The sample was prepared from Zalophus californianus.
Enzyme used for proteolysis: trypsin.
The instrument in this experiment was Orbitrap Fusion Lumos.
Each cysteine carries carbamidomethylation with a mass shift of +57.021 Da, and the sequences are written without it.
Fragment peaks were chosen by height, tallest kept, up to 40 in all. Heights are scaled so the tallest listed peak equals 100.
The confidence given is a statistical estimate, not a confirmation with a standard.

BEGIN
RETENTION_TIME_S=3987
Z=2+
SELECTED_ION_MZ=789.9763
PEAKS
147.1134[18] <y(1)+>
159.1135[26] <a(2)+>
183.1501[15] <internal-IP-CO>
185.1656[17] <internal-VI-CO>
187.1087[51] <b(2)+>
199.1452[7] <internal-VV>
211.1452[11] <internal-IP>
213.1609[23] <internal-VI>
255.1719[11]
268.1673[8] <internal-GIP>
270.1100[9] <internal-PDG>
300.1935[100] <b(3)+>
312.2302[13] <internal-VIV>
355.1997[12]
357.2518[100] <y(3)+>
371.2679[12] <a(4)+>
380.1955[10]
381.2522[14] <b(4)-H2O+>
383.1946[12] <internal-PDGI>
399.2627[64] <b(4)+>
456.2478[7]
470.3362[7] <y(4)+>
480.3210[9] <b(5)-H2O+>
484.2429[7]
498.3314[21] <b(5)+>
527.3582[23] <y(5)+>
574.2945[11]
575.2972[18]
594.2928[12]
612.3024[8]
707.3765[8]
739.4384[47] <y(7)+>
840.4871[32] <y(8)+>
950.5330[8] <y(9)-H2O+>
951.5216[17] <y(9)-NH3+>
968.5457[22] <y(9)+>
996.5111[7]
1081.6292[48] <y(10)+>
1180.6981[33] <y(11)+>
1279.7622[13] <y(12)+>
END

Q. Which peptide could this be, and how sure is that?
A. SVIVVIQTPDGIPIK
Confidence: 99%

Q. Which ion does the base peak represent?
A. The ion y(3)+ gives the peak at m/z 357.2518; it corresponds to the last 3 residues (PIK), charge 1+.

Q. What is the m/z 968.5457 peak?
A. The identity of the m/z 968.5457 peak is y(9)+: the last 9 residues (QTPDGIPIK), charge 1+.